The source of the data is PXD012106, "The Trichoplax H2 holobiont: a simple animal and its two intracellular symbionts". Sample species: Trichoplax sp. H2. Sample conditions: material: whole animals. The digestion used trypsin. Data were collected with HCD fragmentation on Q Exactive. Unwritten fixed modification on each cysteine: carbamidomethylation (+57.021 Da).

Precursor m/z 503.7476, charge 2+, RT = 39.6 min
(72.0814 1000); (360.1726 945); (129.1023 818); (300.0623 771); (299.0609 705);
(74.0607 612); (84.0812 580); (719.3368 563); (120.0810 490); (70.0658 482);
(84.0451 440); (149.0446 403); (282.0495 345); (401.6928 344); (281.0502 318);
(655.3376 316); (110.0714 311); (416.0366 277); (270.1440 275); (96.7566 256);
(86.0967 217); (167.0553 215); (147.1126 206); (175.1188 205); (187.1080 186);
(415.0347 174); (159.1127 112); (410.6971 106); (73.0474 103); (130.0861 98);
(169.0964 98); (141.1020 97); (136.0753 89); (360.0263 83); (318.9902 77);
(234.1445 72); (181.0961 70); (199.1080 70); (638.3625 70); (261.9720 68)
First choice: VSTPEQM[Oxidation]AK
Match confidence: good, 90%
Calculated monoisotopic mass: 1005.4801 Da
Mass error: +0.5 ppm
Intensity explained: 57%
From protein: acetyl-CoA C-acyltransferase (TRIADDRAFT_50073, B3RSZ4)
Residues: 234-242
Order not shown by the fragments: V1-S2, P4-A8
Peak labels:
(72.0814 1000) <imm. V>; (360.1726 945) <y(6)(2+)>; (129.1023 818) <y(1)-18>; (300.0623 771) <?>; (299.0609 705) <?>;
(74.0607 612) <imm. T>; (84.0812 580) <imm. K-17>; (719.3368 563) <y(6)>; (120.0810 490) <?>; (70.0658 482) <imm. P>;
(84.0451 440) <imm. E-18>; (149.0446 403) <?>; (282.0495 345) <?>; (401.6928 344) <y(7)-18(2+)>; (281.0502 318) <?>;
(655.3376 316) <y(6)-64>; (110.0714 311) <?>; (416.0366 277) <?>; (270.1440 275) <b(3)-18>; (96.7566 256) <?>;
(86.0967 217) <?>; (167.0553 215) <?>; (147.1126 206) <y(1)>; (175.1188 205) <?>; (187.1080 186) <b(2)>;
(415.0347 174) <?>; (159.1127 112) <a(2)>; (410.6971 106) <y(7)(2+)>; (73.0474 103) <?>; (130.0861 98) <y(1)-17>;
(169.0964 98) <b(2)-18>; (141.1020 97) <?>; (136.0753 89) <?>; (360.0263 83) <?>; (318.9902 77) <?>;
(234.1445 72) <?>; (181.0961 70) <?>; (199.1080 70) <?>; (638.3625 70) <?>; (261.9720 68) <?>